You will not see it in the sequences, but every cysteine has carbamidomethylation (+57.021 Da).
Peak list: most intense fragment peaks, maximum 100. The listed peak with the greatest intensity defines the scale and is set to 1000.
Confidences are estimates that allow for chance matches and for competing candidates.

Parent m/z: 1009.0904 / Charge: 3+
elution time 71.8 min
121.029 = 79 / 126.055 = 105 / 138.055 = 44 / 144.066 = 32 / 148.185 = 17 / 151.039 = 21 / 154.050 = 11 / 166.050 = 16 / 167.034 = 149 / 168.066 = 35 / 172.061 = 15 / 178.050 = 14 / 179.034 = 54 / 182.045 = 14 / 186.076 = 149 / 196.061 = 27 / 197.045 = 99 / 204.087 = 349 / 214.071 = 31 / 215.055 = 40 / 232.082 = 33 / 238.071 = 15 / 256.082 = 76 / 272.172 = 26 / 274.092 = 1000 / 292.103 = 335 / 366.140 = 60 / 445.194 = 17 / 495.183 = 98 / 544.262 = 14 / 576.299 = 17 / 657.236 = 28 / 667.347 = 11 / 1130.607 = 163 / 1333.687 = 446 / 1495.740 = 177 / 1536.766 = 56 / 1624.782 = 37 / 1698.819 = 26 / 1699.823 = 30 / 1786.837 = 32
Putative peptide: not identified
Precursor neutral mass: 3024.249 Da

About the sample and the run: Biological source: Homo sapiens. Recorded for this sample: material: brain tissue, hippocampal formation; clinical group: Alzheimer's disease (Braak stage III-IV); extract: Fe(III)-IMAC phosphopeptide enrichment. Proteins were cut into peptides with trypsin. These are HCD spectra acquired on Q Exactive HF.